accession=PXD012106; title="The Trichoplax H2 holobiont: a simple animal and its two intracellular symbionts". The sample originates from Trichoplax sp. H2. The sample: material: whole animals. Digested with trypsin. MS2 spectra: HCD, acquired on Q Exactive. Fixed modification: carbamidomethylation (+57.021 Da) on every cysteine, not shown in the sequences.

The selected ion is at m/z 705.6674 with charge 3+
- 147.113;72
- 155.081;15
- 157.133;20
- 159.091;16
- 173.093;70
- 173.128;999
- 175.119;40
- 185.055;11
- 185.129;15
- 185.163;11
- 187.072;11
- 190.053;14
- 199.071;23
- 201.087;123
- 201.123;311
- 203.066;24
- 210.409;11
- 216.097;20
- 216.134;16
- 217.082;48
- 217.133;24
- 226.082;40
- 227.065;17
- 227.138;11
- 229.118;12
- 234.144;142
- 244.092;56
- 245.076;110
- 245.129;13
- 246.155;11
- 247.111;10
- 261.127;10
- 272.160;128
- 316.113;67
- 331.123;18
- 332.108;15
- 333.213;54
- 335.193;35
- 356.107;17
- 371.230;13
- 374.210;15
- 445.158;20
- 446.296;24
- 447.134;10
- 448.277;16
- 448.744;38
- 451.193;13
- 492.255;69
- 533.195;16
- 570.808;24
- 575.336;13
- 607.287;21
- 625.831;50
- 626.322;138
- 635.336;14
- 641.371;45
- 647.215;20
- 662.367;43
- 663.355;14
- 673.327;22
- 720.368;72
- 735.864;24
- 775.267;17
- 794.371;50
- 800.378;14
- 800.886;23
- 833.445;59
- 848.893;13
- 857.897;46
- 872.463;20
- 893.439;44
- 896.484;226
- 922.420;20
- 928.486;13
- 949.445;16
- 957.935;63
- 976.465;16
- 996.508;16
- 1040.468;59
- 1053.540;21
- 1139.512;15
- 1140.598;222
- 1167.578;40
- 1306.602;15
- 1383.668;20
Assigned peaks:
173.13  a2
201.12  b2
896.48  y8
1140.60  y10
234.14  y2
626.32  y11-NH3²⁺
272.16  b3
201.09  internal AE
245.08  internal ED
147.11  y1
173.09  internal AE-CO
316.11  internal AED
957.94  y17²⁺
244.09  internal DQ
333.21  y3
625.83  y11-H2O²⁺
217.08  internal ES
857.90  y15²⁺
662.37  y6
448.74  y8²⁺
446.30  y4
217.13  internal PF-CO
570.81  y10²⁺
735.86  y13²⁺
203.07  internal SD
800.89  y14²⁺ isotope
199.07  internal ES-H2O
157.13  internal IA-CO
445.16  internal AEDE
922.42  y16²⁺
1383.67  y12
216.10  internal DQ-CO
331.12  internal SDQ
227.07  internal ED-H2O
216.13  y2-H2O
185.13  internal IA
332.11  internal DES
800.38  y14²⁺
451.19  internal PHSE
575.34  y5
245.13  internal PF
848.89  y15-H2O²⁺
185.06  internal SD-H2O
447.13  internal DESD
Peptide: SIAEDESDQPFPHSELVSK
Match probability: 0.99
Monoisotopic mass: 2113.9804 Da
Mass error: -0.0 ppm
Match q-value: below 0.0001
Residues the ladder does not order: S1-I2, D8-Q9, P10-F11, P12-H13
Probably mixed in: TGLVM[Oxidation]VCGEITSK, 2+, precursor 705.85. Ions: y3 335.19, b4 371.23, y4 448.28, y7 794.37, y8 893.44, y9 1040.47